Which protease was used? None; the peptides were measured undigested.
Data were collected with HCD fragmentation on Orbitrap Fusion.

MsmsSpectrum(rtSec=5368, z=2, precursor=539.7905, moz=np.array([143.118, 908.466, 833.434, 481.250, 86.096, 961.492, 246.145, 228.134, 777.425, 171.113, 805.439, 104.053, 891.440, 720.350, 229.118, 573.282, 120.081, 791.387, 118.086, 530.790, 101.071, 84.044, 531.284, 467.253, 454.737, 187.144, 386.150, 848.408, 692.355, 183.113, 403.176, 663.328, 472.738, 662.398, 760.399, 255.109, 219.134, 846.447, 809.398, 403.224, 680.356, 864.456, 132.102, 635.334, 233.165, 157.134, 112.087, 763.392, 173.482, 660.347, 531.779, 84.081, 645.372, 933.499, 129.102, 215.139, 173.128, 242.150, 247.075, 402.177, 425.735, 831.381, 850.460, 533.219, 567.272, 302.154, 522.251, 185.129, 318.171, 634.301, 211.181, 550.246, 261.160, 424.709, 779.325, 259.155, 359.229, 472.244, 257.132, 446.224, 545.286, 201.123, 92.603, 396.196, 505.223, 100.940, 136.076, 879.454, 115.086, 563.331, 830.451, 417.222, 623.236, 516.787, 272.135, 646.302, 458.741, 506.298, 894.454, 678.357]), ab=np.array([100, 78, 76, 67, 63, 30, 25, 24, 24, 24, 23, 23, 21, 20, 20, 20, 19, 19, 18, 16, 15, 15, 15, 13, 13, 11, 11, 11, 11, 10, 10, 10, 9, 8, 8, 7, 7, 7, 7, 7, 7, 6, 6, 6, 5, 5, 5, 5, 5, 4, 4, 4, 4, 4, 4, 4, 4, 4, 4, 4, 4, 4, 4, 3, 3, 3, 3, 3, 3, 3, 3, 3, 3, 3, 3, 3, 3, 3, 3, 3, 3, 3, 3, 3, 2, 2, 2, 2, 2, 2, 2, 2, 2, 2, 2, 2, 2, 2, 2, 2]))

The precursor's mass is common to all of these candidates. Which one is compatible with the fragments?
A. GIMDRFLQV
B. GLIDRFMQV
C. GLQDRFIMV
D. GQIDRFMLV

Option: A; peptide: GIMDRFLQV. b and y ion matches: 16 for A, 10 for B, 7 for C and 5 for D.

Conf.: secure
Fragment matches: 84.044 (Imm-Q-NH3) | 86.096 (Imm-L/I) | 101.071 (Imm-Q) | 104.053 (Imm-M) | 112.087 (Imm-R-NH3) | 118.086 (y1) | 120.081 (Imm-F) | 143.118 (a2) | 171.113 (b2) | 228.134 (y2-H2O) | 229.118 (y2-NH3) | 233.165 (int(FL-CO)) | 242.150 (int(LQ)) | 246.145 (y2) | 247.075 (int(MD)) | 261.160 (int(FL)) | 272.135 (int(DR)) | 302.154 (b3) | 359.229 (y3) | 403.176 (int(MDR)) | 417.222 (b7++) | 446.224 (y7-NH3++) | 454.737 (y7++) | 472.244 (b8-H2O++) | 472.738 (b8-NH3++) | 481.250 (b8++) | 506.298 (y4) | 530.790 (p-H2O++) | 545.286 (a5) | 550.246 (int(MDRF)) | 573.282 (b5) | 645.372 (y5-NH3) | 662.398 (y5) | 692.355 (a6) | 720.350 (b6) | 760.399 (y6-NH3) | 777.425 (y6) | 805.439 (a7) | 833.434 (b7) | 891.440 (y7-NH3) | 908.466 (y7) | 933.499 (a8) | 961.492 (b8)